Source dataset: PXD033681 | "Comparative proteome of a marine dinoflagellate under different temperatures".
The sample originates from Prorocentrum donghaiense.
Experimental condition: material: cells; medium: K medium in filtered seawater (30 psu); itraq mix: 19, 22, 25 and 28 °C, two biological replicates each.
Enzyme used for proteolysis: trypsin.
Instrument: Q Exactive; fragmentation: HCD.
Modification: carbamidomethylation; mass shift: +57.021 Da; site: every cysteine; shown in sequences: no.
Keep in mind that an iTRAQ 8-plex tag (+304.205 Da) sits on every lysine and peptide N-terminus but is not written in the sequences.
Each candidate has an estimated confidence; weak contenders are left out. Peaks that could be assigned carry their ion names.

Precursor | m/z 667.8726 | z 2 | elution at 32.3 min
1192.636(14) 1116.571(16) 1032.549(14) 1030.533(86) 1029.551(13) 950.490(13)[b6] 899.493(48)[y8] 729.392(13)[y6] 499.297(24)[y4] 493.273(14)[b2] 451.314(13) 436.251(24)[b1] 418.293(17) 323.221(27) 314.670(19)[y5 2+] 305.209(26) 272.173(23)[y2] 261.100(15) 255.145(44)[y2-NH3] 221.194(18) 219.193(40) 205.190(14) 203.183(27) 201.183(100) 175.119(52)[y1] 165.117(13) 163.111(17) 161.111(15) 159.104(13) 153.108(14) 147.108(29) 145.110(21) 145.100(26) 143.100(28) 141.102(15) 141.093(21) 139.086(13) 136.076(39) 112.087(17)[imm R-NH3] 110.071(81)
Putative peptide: MGITENLPR
How sure: 0.99
Mods: only the fixed ones; Formula: C50[13C]7H99N16[15N]O17S; Calculated mass: 1333.7331 Da; Matched intensity: 27%; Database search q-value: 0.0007; Protein match: phosphogluconate dehydrogenase (NADP(+)-dependent, decarboxylating) (PCOR1329_LOCUS46304, A0ABN9UAS0); Residues: 677-685; Stretches of unproven order: none